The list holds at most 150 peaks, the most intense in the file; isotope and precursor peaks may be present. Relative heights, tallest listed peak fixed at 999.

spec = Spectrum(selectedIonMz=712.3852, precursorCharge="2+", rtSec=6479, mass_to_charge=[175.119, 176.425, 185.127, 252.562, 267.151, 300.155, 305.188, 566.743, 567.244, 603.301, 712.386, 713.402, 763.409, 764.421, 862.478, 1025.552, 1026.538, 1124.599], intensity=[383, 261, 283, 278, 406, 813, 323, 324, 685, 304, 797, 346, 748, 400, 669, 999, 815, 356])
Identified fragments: 175.119 y1; 763.409 y7; 862.478 y8; 1025.552 y9; 1124.599 y10; 185.127 b2; 300.155 b3; 712.386 p(2+)
Possible peptides:
1) LADVYVGVDVFAR (prob. 0.99)
Mods: none; Formula: C66H102N16O19; Calculated mass: 1422.7507 Da; Precursor error: +3.6 ppm; Intensity explained: 55%; Backbone bonds with an ion: 6 of 12; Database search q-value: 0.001; From protein: Cytosolic endo-beta-N-acetylglucosaminidase (Engase, Q8BX80); Observed mass: 1422.756 Da; Residues whose order the peaks leave open: L1-A2, G7-A12

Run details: Species: Mus musculus. Proteolytic enzyme: trypsin. The instrument in this experiment was Orbitrap Exploris 480; ions were fragmented by HCD.